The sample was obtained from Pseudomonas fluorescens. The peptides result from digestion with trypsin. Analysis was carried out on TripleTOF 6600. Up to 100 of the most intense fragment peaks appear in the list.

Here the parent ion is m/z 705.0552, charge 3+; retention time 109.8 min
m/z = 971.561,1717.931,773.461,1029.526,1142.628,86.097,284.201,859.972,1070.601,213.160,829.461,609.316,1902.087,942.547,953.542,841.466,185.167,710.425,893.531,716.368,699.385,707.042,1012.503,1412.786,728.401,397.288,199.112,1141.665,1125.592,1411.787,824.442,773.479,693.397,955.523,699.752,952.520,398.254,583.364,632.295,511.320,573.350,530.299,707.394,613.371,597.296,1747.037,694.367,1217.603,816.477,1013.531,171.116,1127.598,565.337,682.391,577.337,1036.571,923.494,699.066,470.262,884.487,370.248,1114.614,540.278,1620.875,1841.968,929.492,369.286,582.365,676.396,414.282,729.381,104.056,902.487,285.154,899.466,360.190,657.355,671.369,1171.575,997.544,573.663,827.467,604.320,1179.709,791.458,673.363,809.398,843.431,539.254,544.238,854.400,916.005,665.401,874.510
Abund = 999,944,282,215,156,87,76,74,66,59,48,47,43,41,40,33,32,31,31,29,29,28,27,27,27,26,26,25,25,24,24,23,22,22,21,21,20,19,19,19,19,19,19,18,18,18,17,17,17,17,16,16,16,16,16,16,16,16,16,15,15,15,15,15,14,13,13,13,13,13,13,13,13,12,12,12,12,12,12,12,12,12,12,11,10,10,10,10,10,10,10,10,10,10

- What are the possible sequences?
  LGNLLAQMMGLPTPVYVAPK
Match probability: 0.99
Competing matches: none

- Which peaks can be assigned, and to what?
  86.097 → immonium L/I
104.056 → immonium M
171.116 → b2
285.154 → b3
511.320 → b5
530.299 → internal-PVYVA
565.337 → b6-NH3
577.337 → y5
582.365 → b6
693.397 → b7-NH3
699.066 → precursor-H2O(3+)
699.385 → precursor-NH3(3+)
710.425 → b7
773.461 → y7
824.442 → b8-NH3
841.466 → b8
874.510 → y8
953.542 → y9-H2O
971.561 → y9
1012.503 → b10-NH3
1029.526 → b10
1114.614 → a11
1125.592 → b11-NH3
1141.665 → y11
1142.628 → b11

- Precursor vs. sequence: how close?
  Error -1.8 ppm vs. calculated m/z 705.0565.

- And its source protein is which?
  Acetyl-coenzyme A carboxylase carboxyl transferase subunit beta (accD, A0A5E6MSA9), residues 274 to 293.